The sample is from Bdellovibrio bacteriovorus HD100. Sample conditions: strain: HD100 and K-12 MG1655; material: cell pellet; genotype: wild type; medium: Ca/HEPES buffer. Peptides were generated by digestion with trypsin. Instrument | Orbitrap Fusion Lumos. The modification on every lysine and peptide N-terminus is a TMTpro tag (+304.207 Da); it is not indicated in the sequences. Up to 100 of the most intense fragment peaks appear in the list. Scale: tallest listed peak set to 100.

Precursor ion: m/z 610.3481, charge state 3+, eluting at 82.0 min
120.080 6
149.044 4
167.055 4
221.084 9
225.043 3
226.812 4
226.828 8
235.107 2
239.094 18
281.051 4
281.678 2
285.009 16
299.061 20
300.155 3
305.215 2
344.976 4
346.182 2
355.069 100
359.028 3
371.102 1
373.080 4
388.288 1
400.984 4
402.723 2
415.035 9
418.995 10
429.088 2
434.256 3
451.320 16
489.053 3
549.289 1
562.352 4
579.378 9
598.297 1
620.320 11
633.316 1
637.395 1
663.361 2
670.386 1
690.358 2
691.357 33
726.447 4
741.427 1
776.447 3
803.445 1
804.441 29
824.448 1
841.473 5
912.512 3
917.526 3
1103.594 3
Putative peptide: EADAILADFQK [99%]
Chemical formula: C70[13C]14H135N15[15N]4O25; Precursor error: -0.2 ppm; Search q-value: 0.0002; From protein: Large Ala/Glu-rich protein (Bd1169, Q6MNR9); Location: 200-210; Protein's organism: Bdellovibrio bacteriovorus; Precursor neutral mass: 1828.022 Da; Order taken from the database: A2-D3
Fragment assignments: 691.357 (b4) | 804.441 (b5) | 451.320 (y1) | 620.320 (b3) | 579.378 (y2) | 120.080 (Imm-F) | 841.473 (y4) | 562.352 (y2-NH3) | 726.447 (y3) | 912.512 (y5) | 1103.594 (b8) | 300.155 (int DAI) | 917.526 (b6) | 776.447 (a5) | 434.256 (b1) | 663.361 (a4) | 305.215 (cleaved tag) | 281.678 (y2-NH3^2) | 824.448 (y4-NH3)